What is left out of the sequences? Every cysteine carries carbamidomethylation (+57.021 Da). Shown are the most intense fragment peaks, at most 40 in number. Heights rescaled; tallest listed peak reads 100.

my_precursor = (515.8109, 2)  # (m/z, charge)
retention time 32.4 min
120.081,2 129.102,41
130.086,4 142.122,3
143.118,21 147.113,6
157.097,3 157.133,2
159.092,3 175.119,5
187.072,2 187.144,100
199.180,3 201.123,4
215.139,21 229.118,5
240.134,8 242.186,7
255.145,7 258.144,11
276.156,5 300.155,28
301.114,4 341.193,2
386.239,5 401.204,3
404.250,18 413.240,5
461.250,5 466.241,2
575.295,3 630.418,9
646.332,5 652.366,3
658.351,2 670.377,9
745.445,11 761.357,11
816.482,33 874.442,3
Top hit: TLADIIKEK [very high]
Mods: none | Molecular formula: C46H83N11O15 | Theoretical neutral mass: 1029.6070 Da | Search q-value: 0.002 | Observed mass: 1029.607 Da | Residues the ladder does not order: T1-L2
Annotation: 187.144 (a2) | 129.102 (y1-H2O) | 816.482 (y7) | 300.155 (LAD internal) | 215.139 (b2) | 404.250 (y3) | 745.445 (y6) | 258.144 (y2-H2O) | 630.418 (y5) | 242.186 (IK internal) | 147.113 (y1) | 229.118 (DI internal) | 276.156 (y2) | 386.239 (y3-H2O) | 413.240 (LADI internal) | 130.086 (y1-NH3) | 201.123 (DI-CO internal) | 401.204 (b4) | 187.072 (AD internal)

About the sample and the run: Protein digestion was performed with trypsin. Analysis was carried out on Orbitrap Fusion.